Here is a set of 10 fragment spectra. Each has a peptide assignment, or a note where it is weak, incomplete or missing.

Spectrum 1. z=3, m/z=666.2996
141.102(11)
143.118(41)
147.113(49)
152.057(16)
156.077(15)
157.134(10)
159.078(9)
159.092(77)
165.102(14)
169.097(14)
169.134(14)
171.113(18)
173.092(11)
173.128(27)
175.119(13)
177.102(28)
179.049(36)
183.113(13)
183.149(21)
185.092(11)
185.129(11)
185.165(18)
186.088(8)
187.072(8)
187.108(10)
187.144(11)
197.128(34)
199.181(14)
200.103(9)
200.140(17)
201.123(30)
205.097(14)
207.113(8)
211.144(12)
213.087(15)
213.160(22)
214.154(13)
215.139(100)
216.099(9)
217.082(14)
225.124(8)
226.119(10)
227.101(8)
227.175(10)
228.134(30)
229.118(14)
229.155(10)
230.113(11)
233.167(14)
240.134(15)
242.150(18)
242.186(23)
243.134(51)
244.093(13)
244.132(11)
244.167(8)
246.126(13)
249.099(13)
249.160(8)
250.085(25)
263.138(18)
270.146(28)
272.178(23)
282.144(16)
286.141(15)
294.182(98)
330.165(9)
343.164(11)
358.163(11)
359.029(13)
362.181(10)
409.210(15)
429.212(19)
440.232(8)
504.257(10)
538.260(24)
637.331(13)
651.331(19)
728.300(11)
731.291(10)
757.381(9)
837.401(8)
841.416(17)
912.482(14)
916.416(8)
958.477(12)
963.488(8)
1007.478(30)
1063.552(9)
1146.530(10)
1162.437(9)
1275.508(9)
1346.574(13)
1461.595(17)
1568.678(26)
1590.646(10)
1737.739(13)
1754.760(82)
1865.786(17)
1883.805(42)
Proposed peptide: IEWLESHQDADIEDFK with a sodium ion in place of a proton (+21.982 Da) (unlocalised) (confidence 90%)
Interpreted peaks: 147.113 (y1), 159.092 (imm. W), 215.139 (a2), 225.124 (b2-H2O), 243.134 (b2), 294.182 (y2), 330.165 (int. LES), 358.163 (int. DIE), 409.210 (y3), 429.212 (b3), 538.260 (y4), 651.331 (y5), 728.300 (y12 2+), 837.401 (y7), 1346.574 (b11), 1568.678 (y13), 1737.739 (y14-NH3), 1754.760 (y14), 1865.786 (y15-H2O), 1883.805 (y15)

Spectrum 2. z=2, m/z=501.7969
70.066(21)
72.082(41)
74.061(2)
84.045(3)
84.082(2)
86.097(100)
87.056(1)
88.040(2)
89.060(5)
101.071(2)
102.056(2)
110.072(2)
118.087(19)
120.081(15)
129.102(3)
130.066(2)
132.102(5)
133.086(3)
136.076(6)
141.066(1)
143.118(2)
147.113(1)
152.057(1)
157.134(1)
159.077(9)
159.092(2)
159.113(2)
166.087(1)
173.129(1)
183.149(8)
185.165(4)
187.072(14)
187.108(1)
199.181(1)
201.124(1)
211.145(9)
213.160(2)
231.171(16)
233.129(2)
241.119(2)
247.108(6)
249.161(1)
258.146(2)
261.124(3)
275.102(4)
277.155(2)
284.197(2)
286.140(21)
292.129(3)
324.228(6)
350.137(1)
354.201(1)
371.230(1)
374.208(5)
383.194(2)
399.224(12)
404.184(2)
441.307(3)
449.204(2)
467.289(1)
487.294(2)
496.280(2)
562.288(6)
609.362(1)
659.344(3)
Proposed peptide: DAVIYPILV (confidence 99%)
Formula: C49H79N9O13; Specificity: one end was not made by the enzyme; Residues the ladder does not order: D1-A2
Interpreted peaks: 70.066 (imm. P), 72.082 (imm. V), 86.097 (imm. L/I), 88.040 (a1), 118.087 (y1), 136.076 (imm. Y), 159.077 (a2), 183.149 (int. PI-CO), 187.072 (b2), 211.145 (int. PI), 213.160 (y2-H2O), 231.171 (y2), 233.129 (int. YP-CO), 249.161 (int. IY-CO), 258.146 (a3), 261.124 (int. YP), 277.155 (int. IY), 284.197 (int. AVI), 286.140 (b3), 324.228 (int. PIL), 371.230 (a4), 374.208 (int. IYP), 399.224 (b4), 441.307 (y4), 487.294 (int. IYPI), 562.288 (b5), 659.344 (b6)

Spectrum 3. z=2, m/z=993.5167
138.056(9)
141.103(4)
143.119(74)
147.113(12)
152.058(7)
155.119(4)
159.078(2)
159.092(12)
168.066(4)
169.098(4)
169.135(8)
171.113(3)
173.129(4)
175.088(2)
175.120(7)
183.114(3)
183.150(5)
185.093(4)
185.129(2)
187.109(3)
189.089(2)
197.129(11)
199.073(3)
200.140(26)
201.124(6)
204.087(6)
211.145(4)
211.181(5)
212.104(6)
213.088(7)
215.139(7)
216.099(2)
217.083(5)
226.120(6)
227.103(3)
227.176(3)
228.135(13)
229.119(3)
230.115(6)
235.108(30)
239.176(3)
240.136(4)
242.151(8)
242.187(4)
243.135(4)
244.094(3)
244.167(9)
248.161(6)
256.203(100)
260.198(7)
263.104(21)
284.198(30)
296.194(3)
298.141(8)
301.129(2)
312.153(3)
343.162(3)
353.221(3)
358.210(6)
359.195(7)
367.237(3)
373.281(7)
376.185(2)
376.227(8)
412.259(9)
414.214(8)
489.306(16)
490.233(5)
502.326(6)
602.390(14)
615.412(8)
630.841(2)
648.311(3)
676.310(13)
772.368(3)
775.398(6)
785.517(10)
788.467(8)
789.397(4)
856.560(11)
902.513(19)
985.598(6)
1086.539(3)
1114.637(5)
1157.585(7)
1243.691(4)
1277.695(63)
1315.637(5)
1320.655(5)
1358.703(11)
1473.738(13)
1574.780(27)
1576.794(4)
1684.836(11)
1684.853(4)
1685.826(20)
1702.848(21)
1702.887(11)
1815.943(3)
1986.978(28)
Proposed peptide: [Carbamidomethyl]-LLQTDDEEEAGLLELLK (confidence 80%); alternatively something unlisted (confidence 20%)
Interpreted peaks: 143.119 (a1), 147.113 (y1), 171.113 (b1), 189.089 (int. TD-CO), 199.073 (int. TD-H2O), 212.104 (int. QT-H2O), 215.139 (int. LE-CO), 217.083 (int. TD), 227.176 (int. LL), 230.115 (int. QT), 242.151 (int. LQ), 242.187 (y2-H2O), 243.135 (int. LE), 256.203 (a2), 260.198 (y2), 284.198 (b2), 373.281 (y3), 412.259 (b3), 502.326 (y4), 615.412 (y5), 785.517 (y7), 856.560 (y8), 985.598 (y9), 1114.637 (y10), 1243.691 (y11), 1358.703 (y12), 1473.738 (y13), 1574.780 (y14), 1684.836 (y15-H2O), 1685.826 (y15-NH3), 1702.848 (y15), 1815.943 (y16)

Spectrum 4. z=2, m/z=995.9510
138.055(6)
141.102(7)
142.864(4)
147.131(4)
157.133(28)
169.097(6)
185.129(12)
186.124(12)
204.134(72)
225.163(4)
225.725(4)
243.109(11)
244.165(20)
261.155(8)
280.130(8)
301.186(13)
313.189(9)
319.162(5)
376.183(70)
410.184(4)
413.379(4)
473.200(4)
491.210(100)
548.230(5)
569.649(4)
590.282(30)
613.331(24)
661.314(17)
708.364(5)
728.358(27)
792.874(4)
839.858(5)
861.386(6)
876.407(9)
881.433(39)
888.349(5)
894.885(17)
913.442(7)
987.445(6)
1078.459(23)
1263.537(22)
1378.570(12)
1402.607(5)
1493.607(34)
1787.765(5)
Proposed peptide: AIQK[Carbamidomethyl]DDGQSDSQAVDGDGK (confidence 70%); alternatively something unlisted (confidence 30%)
Interpreted peaks: 157.133 (a2), 185.129 (b2), 186.124 (y2-H2O), 204.134 (y2), 313.189 (b3), 319.162 (y3), 376.183 (y4), 473.200 (y5-H2O), 491.210 (y5), 590.282 (y6), 613.331 (b5), 661.314 (y7), 728.358 (b6), 839.858 (y16 2+), 876.407 (y9), 894.885 (y17-H2O 2+), 913.442 (b8), 987.445 (precursor-NH3 2+), 1078.459 (y11), 1263.537 (y13), 1378.570 (y14), 1493.607 (y15), 1787.765 (b17)

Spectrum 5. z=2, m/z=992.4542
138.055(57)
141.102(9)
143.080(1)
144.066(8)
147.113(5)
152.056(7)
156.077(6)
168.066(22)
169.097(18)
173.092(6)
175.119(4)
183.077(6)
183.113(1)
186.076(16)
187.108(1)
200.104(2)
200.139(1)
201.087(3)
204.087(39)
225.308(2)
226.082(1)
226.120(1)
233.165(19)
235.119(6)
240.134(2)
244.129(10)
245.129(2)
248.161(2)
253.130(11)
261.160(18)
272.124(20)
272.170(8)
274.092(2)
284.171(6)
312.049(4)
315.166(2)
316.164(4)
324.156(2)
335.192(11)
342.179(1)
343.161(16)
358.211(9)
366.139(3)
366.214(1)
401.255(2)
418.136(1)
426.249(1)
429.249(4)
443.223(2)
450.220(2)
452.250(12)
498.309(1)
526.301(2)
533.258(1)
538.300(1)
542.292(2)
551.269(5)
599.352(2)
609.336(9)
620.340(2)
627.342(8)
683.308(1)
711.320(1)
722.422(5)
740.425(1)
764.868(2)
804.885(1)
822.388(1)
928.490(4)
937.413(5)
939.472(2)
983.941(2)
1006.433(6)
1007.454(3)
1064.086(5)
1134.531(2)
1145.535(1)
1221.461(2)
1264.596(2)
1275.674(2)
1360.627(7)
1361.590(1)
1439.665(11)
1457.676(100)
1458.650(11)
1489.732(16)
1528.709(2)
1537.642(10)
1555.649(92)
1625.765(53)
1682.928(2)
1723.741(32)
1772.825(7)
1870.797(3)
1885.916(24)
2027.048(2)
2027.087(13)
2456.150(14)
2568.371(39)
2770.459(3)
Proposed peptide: LFPAPPEKS[Phospho]QEETDSTK (confidence 95%)
Formula: C83H131N20O34P; Residues the ladder does not order: P6-S9, Q10-E12
Interpreted peaks: 141.102 (int. PA-CO), 147.113 (y1), 169.097 (int. PA), 233.165 (a2), 245.129 (int. FP), 248.161 (y2), 261.160 (b2), 316.164 (int. FPA), 324.156 (int. PPE), 335.192 (y3), 358.211 (b3), 401.255 (a4), 429.249 (b4), 450.220 (y4), 452.250 (int. PPEK), 498.309 (a5), 526.301 (b5), 533.258 (y5-H2O), 551.269 (y5), 620.340 (int. PAPPEK), 764.868 (y14-H3PO4 2+), 937.413 (y8), 983.941 (precursor-NH3 2+), 1006.433 (y9-H3PO4), 1134.531 (y10-H3PO4), 1360.627 (y12-H3PO4), 1457.676 (y13-H3PO4), 1528.709 (y14-H3PO4), 1537.642 (y13-H2O), 1555.649 (y13), 1625.765 (y15-H3PO4), 1723.741 (y15), 1772.825 (y16-H3PO4), 1870.797 (y16)

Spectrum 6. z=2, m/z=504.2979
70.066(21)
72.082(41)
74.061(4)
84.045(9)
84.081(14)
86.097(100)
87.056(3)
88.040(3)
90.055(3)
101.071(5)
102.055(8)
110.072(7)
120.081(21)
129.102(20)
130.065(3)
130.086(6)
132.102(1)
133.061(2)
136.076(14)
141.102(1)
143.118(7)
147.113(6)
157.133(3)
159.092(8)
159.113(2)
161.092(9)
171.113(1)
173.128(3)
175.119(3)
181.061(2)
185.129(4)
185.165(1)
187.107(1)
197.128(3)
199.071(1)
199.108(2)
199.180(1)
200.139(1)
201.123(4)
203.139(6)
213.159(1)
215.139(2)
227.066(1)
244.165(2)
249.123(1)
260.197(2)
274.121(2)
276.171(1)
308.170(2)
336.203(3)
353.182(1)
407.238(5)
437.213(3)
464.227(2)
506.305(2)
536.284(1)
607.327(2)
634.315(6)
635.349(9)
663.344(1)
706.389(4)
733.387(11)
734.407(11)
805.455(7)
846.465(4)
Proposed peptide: VVHAVEVALA (confidence 85%); alternatively something unlisted (confidence 15%)
Formula: C46H78N12O13; Specificity: one end was not made by the enzyme; Residues the ladder does not order: V1-H3
Interpreted peaks: 72.082 (imm. V), 84.045 (imm. E-H2O), 86.097 (imm. L/I), 90.055 (y1), 102.055 (imm. E), 110.072 (imm. H), 143.118 (int. AV-CO), 171.113 (int. AV), 185.129 (y2-H2O), 203.139 (y2), 308.170 (int. VHA), 336.203 (b3), 407.238 (b4), 437.213 (int. HAVE), 506.305 (b5), 635.349 (b6), 734.407 (b7), 805.455 (b8)

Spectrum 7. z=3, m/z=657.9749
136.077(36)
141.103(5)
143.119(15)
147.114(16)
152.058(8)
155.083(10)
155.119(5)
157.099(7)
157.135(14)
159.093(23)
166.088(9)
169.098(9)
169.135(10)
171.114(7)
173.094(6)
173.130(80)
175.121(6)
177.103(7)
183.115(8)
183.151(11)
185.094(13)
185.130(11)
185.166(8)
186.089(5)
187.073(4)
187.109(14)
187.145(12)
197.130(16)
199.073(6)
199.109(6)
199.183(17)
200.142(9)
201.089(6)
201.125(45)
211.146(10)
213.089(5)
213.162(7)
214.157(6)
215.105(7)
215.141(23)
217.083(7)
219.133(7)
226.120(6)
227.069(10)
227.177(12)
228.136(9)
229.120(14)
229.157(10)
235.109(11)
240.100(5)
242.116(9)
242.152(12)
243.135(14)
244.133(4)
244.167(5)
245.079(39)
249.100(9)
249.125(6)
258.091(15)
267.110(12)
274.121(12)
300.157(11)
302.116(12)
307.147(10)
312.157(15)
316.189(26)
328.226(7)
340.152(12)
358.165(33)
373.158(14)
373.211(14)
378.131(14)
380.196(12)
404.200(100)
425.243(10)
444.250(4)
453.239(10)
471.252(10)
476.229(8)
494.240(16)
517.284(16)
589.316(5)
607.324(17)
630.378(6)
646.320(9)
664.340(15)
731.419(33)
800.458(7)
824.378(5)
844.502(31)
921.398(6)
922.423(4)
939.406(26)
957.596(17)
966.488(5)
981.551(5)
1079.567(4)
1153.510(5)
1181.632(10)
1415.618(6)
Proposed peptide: EHINLGC[Carbamidomethyl]DVDFDIAGPSI (confidence 99%)
Formula: C85H130N22O30S; Specificity: one end was not made by the enzyme; Residues the ladder does not order: E1-H2, V9-D10, F11-I13, S17-I18
Interpreted peaks: 201.125 (y2-H2O), 219.133 (y2), 249.100 (b2-H2O), 267.110 (b2), 316.189 (y3), 373.211 (y4), 380.196 (b3), 444.250 (y5), 476.229 (b4-H2O), 494.240 (b4), 589.316 (b5-H2O), 607.324 (b5), 664.340 (b6), 824.378 (b7), 921.398 (b8-H2O), 939.406 (b8), 1153.510 (b10)

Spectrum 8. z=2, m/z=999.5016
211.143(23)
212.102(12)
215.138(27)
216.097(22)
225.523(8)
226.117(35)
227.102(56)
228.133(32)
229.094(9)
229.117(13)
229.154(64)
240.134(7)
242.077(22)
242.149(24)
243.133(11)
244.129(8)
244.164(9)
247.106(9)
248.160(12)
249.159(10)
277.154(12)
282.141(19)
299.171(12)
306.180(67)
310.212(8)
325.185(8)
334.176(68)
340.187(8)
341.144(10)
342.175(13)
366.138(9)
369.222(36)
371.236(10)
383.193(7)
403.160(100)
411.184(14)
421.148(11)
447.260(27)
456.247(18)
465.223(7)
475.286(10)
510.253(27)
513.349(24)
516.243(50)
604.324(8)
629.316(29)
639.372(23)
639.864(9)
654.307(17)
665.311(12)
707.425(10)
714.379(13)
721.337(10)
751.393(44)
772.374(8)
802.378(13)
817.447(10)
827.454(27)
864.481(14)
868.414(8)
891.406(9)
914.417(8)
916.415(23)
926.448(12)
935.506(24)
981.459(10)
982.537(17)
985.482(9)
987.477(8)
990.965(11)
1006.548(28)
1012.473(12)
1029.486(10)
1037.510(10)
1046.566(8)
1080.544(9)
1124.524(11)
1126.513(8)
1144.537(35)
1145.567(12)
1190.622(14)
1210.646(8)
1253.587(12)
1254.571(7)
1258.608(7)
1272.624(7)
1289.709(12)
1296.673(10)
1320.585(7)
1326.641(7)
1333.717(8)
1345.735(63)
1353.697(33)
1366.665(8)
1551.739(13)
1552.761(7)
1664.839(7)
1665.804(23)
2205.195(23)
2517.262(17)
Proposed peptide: [Carbamidomethyl]-IYLGQLEC[Carbamidomethyl]FSLGNLDAK (confidence 35%); alternatively something unlisted (confidence 65%)
Interpreted peaks: 306.180 (a2), 334.176 (b2), 447.260 (b3), 817.447 (y8), 1124.524 (y10), 1253.587 (y11), 1366.665 (y12), 1551.739 (y14), 1552.761 (b13), 1664.839 (y15), 1665.804 (b14)

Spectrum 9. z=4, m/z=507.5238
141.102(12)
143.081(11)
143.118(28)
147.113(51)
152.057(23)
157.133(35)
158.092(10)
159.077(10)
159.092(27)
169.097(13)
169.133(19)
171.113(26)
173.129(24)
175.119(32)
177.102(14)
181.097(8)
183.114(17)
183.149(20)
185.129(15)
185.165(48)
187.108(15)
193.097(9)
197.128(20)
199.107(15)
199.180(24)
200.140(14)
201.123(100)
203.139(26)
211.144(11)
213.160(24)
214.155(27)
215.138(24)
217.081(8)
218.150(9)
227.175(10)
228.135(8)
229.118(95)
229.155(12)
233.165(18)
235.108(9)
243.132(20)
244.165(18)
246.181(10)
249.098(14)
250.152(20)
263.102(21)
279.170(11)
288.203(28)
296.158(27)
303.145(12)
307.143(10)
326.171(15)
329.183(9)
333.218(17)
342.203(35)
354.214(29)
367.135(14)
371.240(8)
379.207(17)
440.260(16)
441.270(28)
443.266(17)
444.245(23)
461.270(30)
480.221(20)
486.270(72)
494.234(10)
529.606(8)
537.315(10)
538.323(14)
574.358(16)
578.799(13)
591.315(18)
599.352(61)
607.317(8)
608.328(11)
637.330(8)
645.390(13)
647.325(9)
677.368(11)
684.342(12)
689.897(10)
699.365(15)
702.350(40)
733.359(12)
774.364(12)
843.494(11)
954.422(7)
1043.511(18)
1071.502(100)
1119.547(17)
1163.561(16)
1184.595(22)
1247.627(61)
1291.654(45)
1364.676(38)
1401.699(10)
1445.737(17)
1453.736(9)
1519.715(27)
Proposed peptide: VELVPPTPAEIPTAIQSVK and a calcium ion in place of two protons (+37.947 Da), position not fixed by the fragments (confidence 90%)
Interpreted peaks: 147.113 (y1), 201.123 (a2), 229.118 (b2), 229.155 (y2-NH3), 246.181 (y2), 279.170 (y5-NH3 2+), 296.158 (int. PPT), 329.183 (int. IQS), 333.218 (y3), 342.203 (b3), 441.270 (b4), 443.266 (y4-H2O), 444.245 (y4-NH3), 461.270 (y4), 538.323 (b5), 574.358 (y5), 637.330 (y12-H2O 2+), 645.390 (y6), 843.494 (y8), 1043.511 (a10), 1071.502 (b10), 1184.595 (b11), 1291.654 (y12), 1364.676 (b13-H2O), 1453.736 (b14)

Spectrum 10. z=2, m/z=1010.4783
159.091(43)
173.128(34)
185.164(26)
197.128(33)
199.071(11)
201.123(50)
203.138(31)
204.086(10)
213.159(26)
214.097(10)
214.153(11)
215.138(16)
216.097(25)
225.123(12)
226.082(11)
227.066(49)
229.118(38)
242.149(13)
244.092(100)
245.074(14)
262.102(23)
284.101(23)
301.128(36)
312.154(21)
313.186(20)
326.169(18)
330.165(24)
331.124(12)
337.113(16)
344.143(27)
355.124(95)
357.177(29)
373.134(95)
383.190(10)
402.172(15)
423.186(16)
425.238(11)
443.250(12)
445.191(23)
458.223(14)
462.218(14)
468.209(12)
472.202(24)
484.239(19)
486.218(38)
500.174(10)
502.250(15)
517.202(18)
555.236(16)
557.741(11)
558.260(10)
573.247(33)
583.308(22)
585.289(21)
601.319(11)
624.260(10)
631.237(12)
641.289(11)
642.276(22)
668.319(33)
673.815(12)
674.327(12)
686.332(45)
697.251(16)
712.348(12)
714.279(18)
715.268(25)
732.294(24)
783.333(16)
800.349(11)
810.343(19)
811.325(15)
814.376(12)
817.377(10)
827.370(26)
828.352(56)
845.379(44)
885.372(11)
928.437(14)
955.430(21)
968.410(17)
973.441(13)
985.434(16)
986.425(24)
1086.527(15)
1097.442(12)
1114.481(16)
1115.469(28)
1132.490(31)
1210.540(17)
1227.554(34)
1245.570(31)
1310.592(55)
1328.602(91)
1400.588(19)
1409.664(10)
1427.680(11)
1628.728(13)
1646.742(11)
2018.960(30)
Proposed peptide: WNTDNTLGTEITVEDQLA (confidence 99%)
Formula: C86H134N22O34; Specificity: one end was not made by the enzyme; Residues the ladder does not order: W1-N2, G8-E10, V13-Q16, L17-A18
Interpreted peaks: 159.091 (imm. W), 203.138 (y2), 284.101 (b2-NH3), 301.128 (b2), 312.154 (int. TVE-H2O), 313.186 (y3-H2O), 330.165 (int. TVE), 331.124 (int. NTD), 344.143 (int. VED), 355.124 (int. EDQ-H2O), 357.177 (int. DQL), 373.134 (int. EDQ), 402.172 (b3), 443.250 (int. EITV), 445.191 (int. TVED), 472.202 (int. VEDQ), 486.218 (int. EDQL), 500.174 (b4-NH3), 517.202 (b4), 631.237 (b5), 674.327 (y6), 714.279 (b6-H2O), 715.268 (b6-NH3), 732.294 (b6), 817.377 (a7), 827.370 (b7-H2O), 828.352 (b7-NH3), 845.379 (b7), 885.372 (b8-NH3), 985.434 (b9-H2O), 986.425 (b9-NH3), 1114.481 (b10-H2O), 1115.469 (b10-NH3), 1132.490 (b10), 1227.554 (b11-H2O), 1245.570 (b11), 1328.602 (b12-H2O), 1427.680 (b13-H2O)

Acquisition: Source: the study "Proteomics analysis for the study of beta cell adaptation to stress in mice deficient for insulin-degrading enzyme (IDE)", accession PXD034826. The material is from Mus musculus. Islets (~100 per mouse) lysed in RIPA, ethanol-precipitated, reduced/alkylated (TCEP/CAA), trypsin digested; nanoLC on 50 cm C18 column, 180 min gradient, Q Exactive Plus, top-10 data-dependent HCD, triplicate injections. Proteolytic enzyme: trypsin. Peaks come from MaxQuant's processed lists, in which most multiply charged fragments are given as 1+.